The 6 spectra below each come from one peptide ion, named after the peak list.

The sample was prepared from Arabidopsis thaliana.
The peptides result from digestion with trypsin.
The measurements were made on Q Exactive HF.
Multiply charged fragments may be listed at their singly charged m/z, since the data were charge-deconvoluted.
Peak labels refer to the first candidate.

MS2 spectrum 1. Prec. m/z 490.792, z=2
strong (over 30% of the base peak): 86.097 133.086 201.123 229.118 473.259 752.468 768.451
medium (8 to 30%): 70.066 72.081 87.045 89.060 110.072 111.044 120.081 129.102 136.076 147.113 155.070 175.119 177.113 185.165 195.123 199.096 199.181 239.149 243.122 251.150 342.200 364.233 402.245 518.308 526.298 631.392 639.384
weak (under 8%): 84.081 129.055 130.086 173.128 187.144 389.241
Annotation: 147.113 y1 +K; 389.241 y3 +LE; 526.298 y4 +H; 639.384 y5 +L; 752.468 y6 +L; 229.118 b2 +DI; 342.200 b3 +L; 129.102 y1-H2O; 130.086 y1-NH3; 201.123 a2; 251.150 int LH; 364.233 int LLH; 84.081 imm K-NH3; 86.097 imm L/I; 110.072 imm H
Match: DILLHLEK
P(correct): 99%

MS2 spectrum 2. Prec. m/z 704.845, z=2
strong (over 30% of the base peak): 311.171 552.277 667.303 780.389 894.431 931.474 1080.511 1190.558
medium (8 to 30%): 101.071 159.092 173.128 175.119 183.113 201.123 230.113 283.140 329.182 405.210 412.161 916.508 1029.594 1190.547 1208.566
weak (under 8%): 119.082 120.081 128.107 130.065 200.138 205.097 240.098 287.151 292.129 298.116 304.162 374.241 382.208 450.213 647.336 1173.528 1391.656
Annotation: 175.119 y1 +R; 304.162 y2 +E; 405.210 y3 +T; 552.277 y4 +F; 667.303 y5 +D; 780.389 y6 +L; 894.431 y7 +N; 1080.511 y8 +W; 1208.566 y9 +Q; 201.123 b2 +VT; 329.182 b3 +Q; 1190.558 y9-H2O; 183.113 b2-H2O; 311.171 b3-H2O; 173.128 a2; 230.113 int TQ; 101.071 imm Q; 120.081 imm F; 159.092 imm W
Match: VTQWNLDFTER
P(correct): 99%

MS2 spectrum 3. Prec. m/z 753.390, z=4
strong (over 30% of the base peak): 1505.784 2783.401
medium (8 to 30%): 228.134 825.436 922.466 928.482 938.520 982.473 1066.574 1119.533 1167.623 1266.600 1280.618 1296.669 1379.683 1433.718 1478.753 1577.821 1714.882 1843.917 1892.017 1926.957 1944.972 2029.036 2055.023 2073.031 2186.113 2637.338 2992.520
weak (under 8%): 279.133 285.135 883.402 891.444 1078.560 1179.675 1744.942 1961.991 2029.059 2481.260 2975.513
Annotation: 825.436 y7; 938.520 y8 +L; 1066.574 y9 +Q; 1167.623 y10 +T; 1296.669 y11 +E; 1433.718 y12 +H; 1744.942 y15 +LVV; 1892.017 y16 +F; 2029.059 y17 +H; 2783.401 y23; 928.482 y23(3+); 228.134 b2 +VQ; 883.402 b7; 982.473 b8 +V; 1119.533 b9 +H; 1266.600 b10 +F; 1379.683 b11 +L; 1478.753 b12 +V; 1577.821 b13 +V; 1714.882 b14 +H; 1843.917 b15 +E; 922.466 b15(2+); 1944.972 b16 +T; 2073.031 b17 +Q; 2186.113 b18 +L; 2481.260 y21-H2O; 1926.957 b16-H2O; 2055.023 b17-H2O; 285.135 int FH
Match: VQFHQDQVHFLVVHETQLAIYETTK
P(correct): 99%

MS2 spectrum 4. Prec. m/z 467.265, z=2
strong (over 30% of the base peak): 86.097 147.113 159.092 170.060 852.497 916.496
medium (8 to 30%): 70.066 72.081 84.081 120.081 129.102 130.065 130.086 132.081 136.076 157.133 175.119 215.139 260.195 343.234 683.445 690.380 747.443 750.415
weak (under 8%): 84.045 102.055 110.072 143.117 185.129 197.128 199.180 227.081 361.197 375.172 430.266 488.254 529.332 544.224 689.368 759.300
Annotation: 147.113 y1 +K; 260.195 y2 +I; 747.443 y7; 129.102 y1-H2O; 130.086 y1-NH3; 683.445 y7-CH4SO; 375.172 int GAM[+15.9949]V; 72.081 imm V; 84.081 imm K-NH3; 86.097 imm L/I; 159.092 imm W
Match: WGAM[+15.9949]VIIK
P(correct): 90%

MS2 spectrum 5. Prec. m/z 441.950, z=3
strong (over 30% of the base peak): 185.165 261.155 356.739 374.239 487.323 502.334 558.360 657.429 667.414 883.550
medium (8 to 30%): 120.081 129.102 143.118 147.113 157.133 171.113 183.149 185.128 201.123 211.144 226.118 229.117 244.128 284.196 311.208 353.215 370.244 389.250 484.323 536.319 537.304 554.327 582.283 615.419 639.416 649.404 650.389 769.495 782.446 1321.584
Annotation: 147.113 y1 +K; 261.155 y2 +N; 374.239 y3 +I; 487.323 y4 +L; 558.360 y5 +A; 657.429 y6 +V; 370.244 b3 +QKI; 554.327 b5 +PS; 667.414 b6 +I; 129.102 y1-H2O; 244.128 y2-NH3; 120.081 b2-H2O(2+); 353.215 b3-NH3; 536.319 b5-H2O; 537.304 b5-NH3; 649.404 b6-H2O; 650.389 b6-NH3; 639.416 a6; 143.118 int VA-CO; 157.133 int AL-CO; 171.113 int VA; 183.149 int IP-CO; 185.128 int AL; 201.123 int SI; 211.144 int IP; 284.196 int IVA
Match: QKIPSIVALINK
P(correct): 99%

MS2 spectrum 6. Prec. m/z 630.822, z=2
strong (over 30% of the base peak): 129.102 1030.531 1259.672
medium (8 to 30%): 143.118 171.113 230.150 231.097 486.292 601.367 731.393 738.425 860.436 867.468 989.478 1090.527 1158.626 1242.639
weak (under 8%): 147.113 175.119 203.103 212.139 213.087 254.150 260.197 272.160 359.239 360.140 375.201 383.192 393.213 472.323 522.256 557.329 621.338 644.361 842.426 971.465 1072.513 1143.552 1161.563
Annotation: 147.113 y1 +K; 260.197 y2 +I; 486.292 y4 +PE; 557.329 y5 +A; 644.361 y6 +S; 731.393 y7 +S; 860.436 y8 +E; 989.478 y9 +E; 1090.527 y10 +T; 1161.563 y11 +A; 171.113 b2 +VA; 272.160 b3 +T; 129.102 y1-H2O; 842.426 y8-H2O; 971.465 y9-H2O; 1072.513 y10-H2O; 1143.552 y11-H2O; 254.150 b3-H2O; 383.192 b4-H2O; 143.118 a2; 360.140 int TEE
Match: VATEESSAPEIK
P(correct): 99%